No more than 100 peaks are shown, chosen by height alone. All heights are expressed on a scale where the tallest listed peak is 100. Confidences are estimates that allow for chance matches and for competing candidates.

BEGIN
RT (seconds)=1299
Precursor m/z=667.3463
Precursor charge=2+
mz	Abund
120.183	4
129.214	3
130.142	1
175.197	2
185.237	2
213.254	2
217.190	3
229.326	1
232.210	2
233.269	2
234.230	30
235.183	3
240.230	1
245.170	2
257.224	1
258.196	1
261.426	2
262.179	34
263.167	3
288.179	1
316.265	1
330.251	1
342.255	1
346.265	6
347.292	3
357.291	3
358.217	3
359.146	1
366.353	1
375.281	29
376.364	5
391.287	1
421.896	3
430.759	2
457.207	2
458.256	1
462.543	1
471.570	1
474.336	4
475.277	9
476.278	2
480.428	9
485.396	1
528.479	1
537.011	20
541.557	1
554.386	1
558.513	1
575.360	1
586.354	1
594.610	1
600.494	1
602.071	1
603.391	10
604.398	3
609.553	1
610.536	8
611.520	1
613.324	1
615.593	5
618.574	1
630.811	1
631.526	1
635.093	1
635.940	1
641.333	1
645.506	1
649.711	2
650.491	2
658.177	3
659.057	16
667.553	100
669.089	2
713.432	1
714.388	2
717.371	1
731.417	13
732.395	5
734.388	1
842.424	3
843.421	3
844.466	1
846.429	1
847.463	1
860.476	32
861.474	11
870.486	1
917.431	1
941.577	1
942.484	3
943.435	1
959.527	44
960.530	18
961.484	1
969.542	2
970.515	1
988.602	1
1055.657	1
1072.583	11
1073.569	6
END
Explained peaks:
y9 1072.583
b7-NH3 842.424
y4-H2O 457.207
b8-H2O 970.515
Matches:
* NFIVEQKENGR 0.60

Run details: Fragment ions were generated by HCD. Sample: chemically synthesised peptides.